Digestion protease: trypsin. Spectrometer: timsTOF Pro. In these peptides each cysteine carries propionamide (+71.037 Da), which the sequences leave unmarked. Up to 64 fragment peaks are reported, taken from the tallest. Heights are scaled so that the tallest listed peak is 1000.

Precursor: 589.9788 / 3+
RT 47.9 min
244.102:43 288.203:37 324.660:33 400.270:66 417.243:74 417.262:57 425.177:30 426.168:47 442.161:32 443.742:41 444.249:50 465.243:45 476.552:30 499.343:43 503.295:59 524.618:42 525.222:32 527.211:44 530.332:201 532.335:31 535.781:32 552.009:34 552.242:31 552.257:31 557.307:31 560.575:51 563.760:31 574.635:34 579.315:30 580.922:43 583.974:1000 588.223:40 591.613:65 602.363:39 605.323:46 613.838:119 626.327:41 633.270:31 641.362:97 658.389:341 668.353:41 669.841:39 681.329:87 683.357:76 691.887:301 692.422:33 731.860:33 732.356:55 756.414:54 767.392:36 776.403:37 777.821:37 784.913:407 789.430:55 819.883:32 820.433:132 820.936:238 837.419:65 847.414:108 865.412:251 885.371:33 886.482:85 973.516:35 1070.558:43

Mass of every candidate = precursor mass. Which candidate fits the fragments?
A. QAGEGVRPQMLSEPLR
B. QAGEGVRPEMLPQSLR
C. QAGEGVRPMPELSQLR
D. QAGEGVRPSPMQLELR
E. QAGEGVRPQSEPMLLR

Option D. Matched b and y ion counts: 9 for A, 10 for B, 10 for C, 15 for D and 10 for E.

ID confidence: very high
Ion assignments: 288.20 is y(2) +LR; 417.24 is y(3) +E; 530.33 is y(4) +L; 658.39 is y(5) +Q; 789.43 is y(6) +M; 886.48 is y(7) +P; 443.74 is y(7)++; 973.52 is y(8) +S; 1070.56 is y(9) +P; 535.78 is y(9)++; 613.84 is y(10)++ +R; 691.89 is y(12)++ +GV; 756.41 is y(13)++ +E; 784.91 is y(14)++ +G; 820.43 is y(15)++ +A; 641.36 is y(5)-NH3; 605.32 is y(10)-NH3++; 776.40 is y(14)-NH3++; 425.18 is b(5)-H2O; 426.17 is b(5)-NH3; 525.22 is b(6)-NH3; 681.33 is b(7)-NH3; 865.41 is b(9)-NH3; 731.86 is b(14)-H2O++; 732.36 is b(14)-NH3++; 583.97 is precursor-H2O+++; 820.94 is y(15)++ isotope